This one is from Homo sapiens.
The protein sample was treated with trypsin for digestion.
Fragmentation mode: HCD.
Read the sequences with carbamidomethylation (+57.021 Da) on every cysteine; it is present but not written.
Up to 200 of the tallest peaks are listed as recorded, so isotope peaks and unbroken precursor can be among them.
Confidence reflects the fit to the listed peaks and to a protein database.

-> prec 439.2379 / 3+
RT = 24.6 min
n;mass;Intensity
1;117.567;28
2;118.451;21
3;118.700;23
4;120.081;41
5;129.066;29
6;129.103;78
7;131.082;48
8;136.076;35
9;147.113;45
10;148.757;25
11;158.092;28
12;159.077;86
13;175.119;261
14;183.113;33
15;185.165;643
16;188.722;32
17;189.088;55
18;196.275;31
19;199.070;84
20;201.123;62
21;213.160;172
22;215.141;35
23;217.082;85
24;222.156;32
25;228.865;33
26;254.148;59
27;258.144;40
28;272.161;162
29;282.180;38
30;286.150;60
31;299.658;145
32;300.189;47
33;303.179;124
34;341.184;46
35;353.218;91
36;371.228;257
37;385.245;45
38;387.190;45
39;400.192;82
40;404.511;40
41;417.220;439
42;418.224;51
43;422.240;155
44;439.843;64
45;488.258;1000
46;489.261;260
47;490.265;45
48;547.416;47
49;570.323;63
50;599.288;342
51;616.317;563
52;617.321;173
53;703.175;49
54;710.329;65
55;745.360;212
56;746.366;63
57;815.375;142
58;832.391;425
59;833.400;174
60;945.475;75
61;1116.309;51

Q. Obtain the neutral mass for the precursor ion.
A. 1314.692 Da, the result of (m/z minus 1.00728) times 3.

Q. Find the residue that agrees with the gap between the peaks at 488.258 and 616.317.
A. The gap comes to 128.059. The residue that fits is glutamine (Q), residue mass 128.059.

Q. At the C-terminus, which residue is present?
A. R, that is, arginine.

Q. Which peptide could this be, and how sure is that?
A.
  VISALSEQANQR (prob. 0.99)

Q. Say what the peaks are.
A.
y4 488.26
a2 185.17
y5 616.32
y3 417.22
y7 832.39
y5-NH3 599.29
y1 175.12
y4 iso1 489.26
b4 371.23
y6 745.36
y7 iso1 833.40
y5 iso1 617.32
b2 213.16
internal-ISA 272.16
y2 303.18
b4-H2O 353.22
internal-SA 159.08
internal-SE 217.08
internal-SE-H2O 199.07
y3-NH3 400.19
y8 945.48
y6 iso1 746.37
internal-IS 201.12
y2-NH3 286.15
internal-ISA-H2O 254.15
internal-SE-CO 189.09
y3 iso1 418.22
internal-SA-CO 131.08
b3 300.19
y4 iso2 490.27
internal-ISAL 385.25
b3-H2O 282.18
internal-IS-H2O 183.11
y1-NH3 158.09

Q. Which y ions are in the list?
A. y1, y2, y3, y4, y5, y6, y7 and y8.